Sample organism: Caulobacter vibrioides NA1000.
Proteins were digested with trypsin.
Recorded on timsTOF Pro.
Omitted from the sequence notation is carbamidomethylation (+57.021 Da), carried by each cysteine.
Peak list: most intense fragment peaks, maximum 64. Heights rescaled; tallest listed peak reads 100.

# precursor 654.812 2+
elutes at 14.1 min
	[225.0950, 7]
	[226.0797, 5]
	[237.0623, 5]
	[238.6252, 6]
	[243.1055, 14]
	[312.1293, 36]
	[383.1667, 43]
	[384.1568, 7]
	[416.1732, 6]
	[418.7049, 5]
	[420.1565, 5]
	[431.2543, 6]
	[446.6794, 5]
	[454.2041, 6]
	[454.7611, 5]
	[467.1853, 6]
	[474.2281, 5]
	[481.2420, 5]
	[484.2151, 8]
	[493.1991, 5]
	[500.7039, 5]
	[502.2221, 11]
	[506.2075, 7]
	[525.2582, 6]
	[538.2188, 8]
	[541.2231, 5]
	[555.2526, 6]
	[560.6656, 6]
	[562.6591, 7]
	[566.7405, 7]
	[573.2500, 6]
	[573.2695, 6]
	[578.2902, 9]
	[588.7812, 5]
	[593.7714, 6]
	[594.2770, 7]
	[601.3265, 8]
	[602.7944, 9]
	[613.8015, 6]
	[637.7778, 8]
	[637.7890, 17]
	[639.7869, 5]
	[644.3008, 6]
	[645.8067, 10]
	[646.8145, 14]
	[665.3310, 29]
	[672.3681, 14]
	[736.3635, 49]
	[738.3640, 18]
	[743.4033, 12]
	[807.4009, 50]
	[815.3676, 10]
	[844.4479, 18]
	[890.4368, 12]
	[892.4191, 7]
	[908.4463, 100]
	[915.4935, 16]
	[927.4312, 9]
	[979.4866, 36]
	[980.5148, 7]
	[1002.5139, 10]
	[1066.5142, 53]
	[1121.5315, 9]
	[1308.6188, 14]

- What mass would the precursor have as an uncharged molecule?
  Using (m/z − 1.00728) × 2, the mass is 1307.609 Da.

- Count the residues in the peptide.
  A total of 13 residues.

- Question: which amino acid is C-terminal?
  K, lysine.

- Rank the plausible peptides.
  NQSATAASM(ox)NAVK
Assignment confidence: firm, 99%

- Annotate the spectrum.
  y9	908.4463
y11	1066.5142
y8	807.4009
y7	736.3635
b4-H2O	383.1667
y10	979.4866
b3-H2O	312.1293
y6	665.3310
y9-CH4SO	844.4479
b2	243.1055
p	1308.6188
y7-CH4SO	672.3681
y9-H2O	890.4368
y8-CH4SO	743.4033
b5	502.2221
p-H2O 2+	645.8067
y11-CH4SO	1002.5139
y5	578.2902
y6-CH4SO	601.3265
b5-H2O	484.2151
b2-H2O	225.0950
b4-NH3	384.1568
y11-NH3 2+	525.2582
y4	431.2543
b6-H2O	555.2526
b7	644.3008
b6	573.2695
int(ASM(ox)N)	420.1565
y12-H2O 2+	588.7812
b2-NH3	226.0797
a5	474.2281
y10-H2O 2+	481.2420

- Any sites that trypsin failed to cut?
  None present.

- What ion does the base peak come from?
  Identity of m/z 908.4463: y9 - the last 9 residues (TAASMNAVK), charge 1+.

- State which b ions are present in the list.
  b2, b5, b6 and b7.